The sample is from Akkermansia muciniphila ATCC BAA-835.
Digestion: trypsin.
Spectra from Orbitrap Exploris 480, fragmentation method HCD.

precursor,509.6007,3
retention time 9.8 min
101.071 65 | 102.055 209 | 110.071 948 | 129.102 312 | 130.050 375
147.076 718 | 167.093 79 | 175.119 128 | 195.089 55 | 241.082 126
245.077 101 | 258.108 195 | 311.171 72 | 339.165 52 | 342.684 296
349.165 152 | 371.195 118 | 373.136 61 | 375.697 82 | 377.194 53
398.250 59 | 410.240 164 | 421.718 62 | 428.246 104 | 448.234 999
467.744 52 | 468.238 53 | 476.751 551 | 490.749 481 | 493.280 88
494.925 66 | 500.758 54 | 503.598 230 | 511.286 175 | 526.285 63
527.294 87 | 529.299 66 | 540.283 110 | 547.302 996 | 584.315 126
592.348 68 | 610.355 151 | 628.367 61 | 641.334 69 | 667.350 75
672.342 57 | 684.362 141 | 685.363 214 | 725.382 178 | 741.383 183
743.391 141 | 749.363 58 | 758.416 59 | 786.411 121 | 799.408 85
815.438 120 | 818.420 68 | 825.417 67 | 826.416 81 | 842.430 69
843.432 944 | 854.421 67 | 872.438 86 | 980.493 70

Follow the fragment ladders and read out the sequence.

A neutral mass of 1525.780 Da follows from the precursor at m/z 509.6007 with charge 3+.

y series, reading in from the C-terminus, initial value water plus a proton (19.018):
y1 175.119: +156.101 = R
y3 349.165: +174.046 = perhaps A + C, or S + S (order unknown)
y4 448.234: +99.069 = V
y5 547.302: +99.068 = V
y6 684.362: +137.060 = H
y7 741.383: +57.021 = G
y8 842.430: +101.047 = T
Last y ion to MH+: 684.36 = a gap, not read here

b series, read from the N-terminus, beginning at a proton (1.007):
b 398.250: +397.243 = a gap, not read here
b 527.294: +129.044 = E
b 584.315: +57.021 = G
b 685.363: +101.048 = T
b 786.411: +101.048 = T
b 843.432: +57.021 = G
b 980.493: +137.061 = H

These singly charged ions give only part of the sequence: [gap 397.243]EGTTGHVV[gap 174.046]R.

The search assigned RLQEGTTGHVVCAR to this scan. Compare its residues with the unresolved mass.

Gap 397.243 -> RLQ (397.244)
Gap 174.046 -> CA (174.046)
Its calculated mass is 1525.778 Da, and the precursor gives 1525.780.

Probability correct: 99%
Annotated peaks: 175.119 y1 | 349.165 y3 | 448.234 y4 | 547.302 y5 | 684.362 y6 | 342.684 y6^2+ | 741.383 y7 | 371.195 y7^2+ | 842.430 y8 | 421.718 y8^2+ | 500.758 y10^2+ | 398.250 b3 | 527.294 b4 | 584.315 b5 | 685.363 b6 | 786.411 b7 | 843.432 b8 | 980.493 b9 | 490.749 b9^2+ | 540.283 b10^2+ | 667.350 b6-H2O | 825.417 b8-H2O | 758.416 a7 | 815.438 a8 | 503.598 precursor-H2O^3+ | 167.093 internal GH-CO | 195.089 internal GH | 258.108 internal QE | 101.071 immonium Q | 102.055 immonium E | 110.071 immonium H
Likely interfering peptide: EAKVTVDEQ/2 at m/z 509.76, with 147.076 y1 | 529.299 b5 | 628.367 b6 | 743.391 b7 | 818.420 y7 | 872.438 b8